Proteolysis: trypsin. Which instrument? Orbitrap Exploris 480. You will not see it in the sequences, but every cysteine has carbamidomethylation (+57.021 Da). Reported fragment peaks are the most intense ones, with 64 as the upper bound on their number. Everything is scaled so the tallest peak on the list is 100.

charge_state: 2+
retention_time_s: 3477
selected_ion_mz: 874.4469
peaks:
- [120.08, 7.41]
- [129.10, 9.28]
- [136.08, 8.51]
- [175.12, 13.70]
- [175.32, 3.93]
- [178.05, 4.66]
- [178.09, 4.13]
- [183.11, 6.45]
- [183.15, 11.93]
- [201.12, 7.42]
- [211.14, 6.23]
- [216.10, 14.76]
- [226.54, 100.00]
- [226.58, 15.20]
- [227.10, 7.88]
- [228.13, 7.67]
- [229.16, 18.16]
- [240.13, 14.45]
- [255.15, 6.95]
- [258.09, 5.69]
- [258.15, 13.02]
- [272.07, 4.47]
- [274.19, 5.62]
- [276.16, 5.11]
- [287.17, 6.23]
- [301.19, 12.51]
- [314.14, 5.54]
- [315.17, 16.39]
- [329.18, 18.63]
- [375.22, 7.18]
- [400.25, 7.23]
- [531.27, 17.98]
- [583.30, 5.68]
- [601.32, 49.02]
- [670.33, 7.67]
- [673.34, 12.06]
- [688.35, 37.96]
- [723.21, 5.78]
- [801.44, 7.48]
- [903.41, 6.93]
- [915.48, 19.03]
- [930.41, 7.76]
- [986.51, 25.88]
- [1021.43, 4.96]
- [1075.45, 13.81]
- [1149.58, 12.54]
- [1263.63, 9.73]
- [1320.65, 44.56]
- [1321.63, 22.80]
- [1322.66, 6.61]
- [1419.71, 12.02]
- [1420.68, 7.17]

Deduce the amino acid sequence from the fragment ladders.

The precursor has m/z 874.4469 and charge 2+, which gives a neutral mass of 1746.879 Da.

Reading the y ions from the C-terminus, with water plus a proton (19.018) as the start:
y2 276.16: +257.14 = a gap that could be E + K, or R + T
y3 375.22: +99.06 = V
y5 601.32: +226.10 = a gap that could be E + P
y6 688.35: +87.03 = S
y7 801.44: +113.09 = L/I
y8 915.48: +114.04 = N
y9 986.51: +71.03 = A
y10 1149.58: +163.07 = Y
y11 1263.63: +114.05 = N
y12 1320.65: +57.02 = G
y13 1419.71: +99.06 = V
Delta mass, final y ion to intact peptide (MH+): 328.18 = a gap, left open

Beginning at a proton (1.007), read the b ions from the N-terminus:
b2 201.12: +200.11 = a gap that could be L/I + S, or T + V
b3 258.15: +57.03 = G
b4 329.18: +71.03 = A

Reading, N- to C-terminus: [200.11 Da]GAVGNYANLS[226.10 Da]V[257.14 Da] (unresolved stretches are given as masses). Each L may be isoleucine.

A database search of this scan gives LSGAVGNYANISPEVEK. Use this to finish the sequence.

Gap 200.11 -> LS (200.116)
Gap 226.10 -> PE (226.095)
Gap 257.14 -> EK (257.138)
Total: 1746.879 Da calculated, 1746.879 Da from the precursor.

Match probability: 0.99
Fragment matches: 276.16 is y2; 375.22 is y3; 601.32 is y5; 688.35 is y6; 801.44 is y7; 915.48 is y8; 986.51 is y9; 1149.58 is y10; 1263.63 is y11; 1320.65 is y12; 1419.71 is y13; 201.12 is b2; 258.15 is b3; 329.18 is b4; 129.10 is y1-H2O; 583.30 is y5-H2O; 670.33 is y6-H2O; 183.11 is b2-H2O; 240.13 is b3-H2O; 930.41 is b10-NH3; 301.19 is a4; 216.10 is internal SGA; 227.10 is internal PE; 228.13 is internal NI; 314.14 is internal SPE; 315.17 is internal NIS; 136.08 is imm Y